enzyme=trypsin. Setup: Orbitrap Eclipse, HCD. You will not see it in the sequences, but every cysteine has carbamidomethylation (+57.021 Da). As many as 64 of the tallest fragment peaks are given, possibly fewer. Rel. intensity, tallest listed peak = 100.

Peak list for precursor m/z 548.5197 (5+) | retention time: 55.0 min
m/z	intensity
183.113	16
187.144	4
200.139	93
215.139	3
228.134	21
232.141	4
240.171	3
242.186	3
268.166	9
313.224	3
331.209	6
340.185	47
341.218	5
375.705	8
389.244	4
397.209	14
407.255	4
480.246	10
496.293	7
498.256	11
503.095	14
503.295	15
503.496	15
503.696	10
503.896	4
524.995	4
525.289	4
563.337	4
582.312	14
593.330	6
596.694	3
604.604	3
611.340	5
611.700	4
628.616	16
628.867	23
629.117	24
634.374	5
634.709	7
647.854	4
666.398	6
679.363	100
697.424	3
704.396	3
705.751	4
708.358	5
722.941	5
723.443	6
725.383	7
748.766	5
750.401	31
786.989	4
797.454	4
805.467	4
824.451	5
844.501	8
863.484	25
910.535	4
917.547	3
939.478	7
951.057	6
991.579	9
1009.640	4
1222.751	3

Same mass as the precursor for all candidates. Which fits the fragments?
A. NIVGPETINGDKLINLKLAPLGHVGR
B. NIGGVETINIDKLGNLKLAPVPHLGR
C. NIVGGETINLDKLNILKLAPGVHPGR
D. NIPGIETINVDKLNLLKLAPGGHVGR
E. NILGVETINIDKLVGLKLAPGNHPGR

Answer D: NIPGIETINVDKLNLLKLAPGGHVGR. Looking at matched b and y ions, we get 6 for A, 2 for B, 2 for C, 26 for D and 3 for E.

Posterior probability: 0.99
Annotated peaks: 187.144 TI-CO internal, 200.139 a2, 215.139 TI internal, 228.134 b2, 232.141 y2, 242.186 KL internal, 268.166 IPG internal, 313.224 KLA internal, 331.209 y3, 340.185 y7 2+, 341.218 LNL internal, 375.705 y8 2+, 397.209 PGIE internal, 496.293 y10 2+, 498.256 PGIET internal, 503.095 y24 5+, 503.295 y24 5+ isotope, 503.496 y24 5+ 2nd isotope, 503.696 y24 5+ 3rd isotope, 524.995 y15 3+, 525.289 y5, 563.337 y16 3+, 582.312 y6, 611.340 PGIETI internal, 634.374 y18 3+, 634.709 y18 3+ isotope, 647.854 b12 2+, 666.398 y13 2+, 679.363 y7, 704.396 b13 2+, 705.751 y20 3+, 708.358 b7-NH3, 722.941 y14 2+, 723.443 y14 2+ isotope, 725.383 b7, 748.766 y21 3+, 750.401 y8, 786.989 y15 2+, 805.467 y23 3+, 844.501 y16 2+, 863.484 y9, 951.057 y18 2+, 991.579 y10